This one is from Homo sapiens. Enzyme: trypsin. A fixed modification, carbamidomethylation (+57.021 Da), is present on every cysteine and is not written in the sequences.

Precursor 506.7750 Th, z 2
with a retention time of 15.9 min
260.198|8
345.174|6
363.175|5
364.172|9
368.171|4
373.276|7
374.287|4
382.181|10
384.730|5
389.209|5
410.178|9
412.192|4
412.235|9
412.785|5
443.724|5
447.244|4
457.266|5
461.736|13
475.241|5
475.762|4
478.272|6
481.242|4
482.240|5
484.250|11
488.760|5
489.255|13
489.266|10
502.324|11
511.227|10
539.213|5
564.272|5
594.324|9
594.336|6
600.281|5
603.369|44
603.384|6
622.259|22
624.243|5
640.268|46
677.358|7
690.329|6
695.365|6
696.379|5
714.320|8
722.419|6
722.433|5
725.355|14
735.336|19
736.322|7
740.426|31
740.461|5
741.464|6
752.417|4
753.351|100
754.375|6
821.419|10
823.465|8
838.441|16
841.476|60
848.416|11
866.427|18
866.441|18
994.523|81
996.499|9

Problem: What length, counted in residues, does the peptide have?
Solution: Peptide length = 9 residues.

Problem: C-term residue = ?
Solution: Lysine (K).

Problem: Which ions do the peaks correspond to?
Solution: 260.198 y2 | 368.171 b7-H2O++ | 373.276 y3 | 382.181 a4 | 410.178 b4 | 412.235 y7-H2O++ | 457.266 int TEIL | 478.272 y8++ | 481.242 int HTEI | 502.324 y4 | 511.227 b5 | 603.369 y5 | 622.259 b6-H2O | 640.268 b6 | 722.419 y6-H2O | 725.355 a7 | 735.336 b7-H2O | 736.322 b7-NH3 | 740.426 y6 | 753.351 b7 | 823.465 y7-H2O | 838.441 a8 | 841.476 y7 | 848.416 b8-H2O | 866.441 b8

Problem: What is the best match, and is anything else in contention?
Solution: GNTHTEILK
Match confidence: very high

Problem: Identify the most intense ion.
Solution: The m/z 753.351 peak is b7, meaning the first 7 residues (GNTHTEI), charge 1+.

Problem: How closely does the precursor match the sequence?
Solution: Since the calculated m/z is 506.7747, the error works out to +0.5 ppm.